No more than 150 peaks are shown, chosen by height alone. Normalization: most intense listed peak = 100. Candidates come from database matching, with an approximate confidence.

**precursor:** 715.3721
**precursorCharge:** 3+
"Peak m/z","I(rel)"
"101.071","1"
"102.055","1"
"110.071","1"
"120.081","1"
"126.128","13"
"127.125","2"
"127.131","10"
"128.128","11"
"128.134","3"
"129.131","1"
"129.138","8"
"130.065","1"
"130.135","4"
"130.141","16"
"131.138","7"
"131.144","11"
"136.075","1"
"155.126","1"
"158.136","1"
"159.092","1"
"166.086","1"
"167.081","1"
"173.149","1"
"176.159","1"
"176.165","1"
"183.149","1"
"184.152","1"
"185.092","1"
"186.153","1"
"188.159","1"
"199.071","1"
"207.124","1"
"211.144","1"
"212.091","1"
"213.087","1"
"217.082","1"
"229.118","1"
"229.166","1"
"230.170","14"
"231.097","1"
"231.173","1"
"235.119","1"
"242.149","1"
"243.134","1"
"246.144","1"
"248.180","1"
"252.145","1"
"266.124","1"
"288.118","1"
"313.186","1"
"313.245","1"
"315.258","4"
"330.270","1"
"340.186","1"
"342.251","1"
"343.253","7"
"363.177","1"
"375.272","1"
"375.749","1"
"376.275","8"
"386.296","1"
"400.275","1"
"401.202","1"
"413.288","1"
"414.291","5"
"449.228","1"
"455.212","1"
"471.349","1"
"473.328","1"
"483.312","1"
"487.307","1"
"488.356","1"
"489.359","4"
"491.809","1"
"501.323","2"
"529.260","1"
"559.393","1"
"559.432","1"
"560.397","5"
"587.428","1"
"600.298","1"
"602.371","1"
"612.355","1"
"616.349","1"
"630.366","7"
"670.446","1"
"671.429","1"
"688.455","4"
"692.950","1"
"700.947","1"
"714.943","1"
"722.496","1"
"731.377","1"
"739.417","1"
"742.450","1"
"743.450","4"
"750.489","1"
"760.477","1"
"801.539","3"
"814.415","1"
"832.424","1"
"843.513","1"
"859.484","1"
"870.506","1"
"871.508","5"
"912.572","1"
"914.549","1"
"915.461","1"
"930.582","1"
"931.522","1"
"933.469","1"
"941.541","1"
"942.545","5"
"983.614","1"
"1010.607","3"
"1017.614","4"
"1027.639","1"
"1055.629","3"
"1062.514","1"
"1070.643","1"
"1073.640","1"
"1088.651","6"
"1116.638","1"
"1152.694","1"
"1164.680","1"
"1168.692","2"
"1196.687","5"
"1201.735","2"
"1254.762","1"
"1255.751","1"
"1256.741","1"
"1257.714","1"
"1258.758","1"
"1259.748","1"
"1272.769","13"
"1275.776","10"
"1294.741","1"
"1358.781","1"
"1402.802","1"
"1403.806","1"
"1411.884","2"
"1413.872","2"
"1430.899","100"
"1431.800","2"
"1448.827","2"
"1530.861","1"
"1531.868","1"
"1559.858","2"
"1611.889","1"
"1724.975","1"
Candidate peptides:
1) [+229.1629]-GLSEDTTEETLK[+229.1629]ESF, probability 60%
2) [+229.1629]-QQDPSPGSNLGGGDDLK[+229.1629] with an M+1 precursor, probability 5%
More than one peptide fits the precursor and some of the fragments.
Annotated peaks under the best match:
166.09: y1
739.42: y4
400.28: b2
487.31: b3
616.35: b4
731.38: b5
832.42: b6
933.47: b7
1062.51: b8
814.42: b6-H2O
915.46: b7-H2O
102.06: imm. E
120.08: imm. F
230.17: tag ion
126.13: tag reporter
127.13: tag reporter
127.13: tag reporter
128.13: tag reporter
128.13: tag reporter
129.13: tag reporter
129.14: tag reporter
130.14: tag reporter
130.14: tag reporter
131.14: tag reporter
131.14: tag reporter
231.17: tag ion M+1

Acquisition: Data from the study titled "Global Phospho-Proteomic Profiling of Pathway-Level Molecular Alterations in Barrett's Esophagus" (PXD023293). The analysed material came from Homo sapiens. Recorded for this sample: material: esophageal biopsy; multiplexed: Barrett's esophagus, paired adjacent normal and non-Barrett's control biopsies. Cleaved with trypsin. Instrument used: Q Exactive HF-X. Fragments with a clear isotope pattern were recalculated as singly charged ions.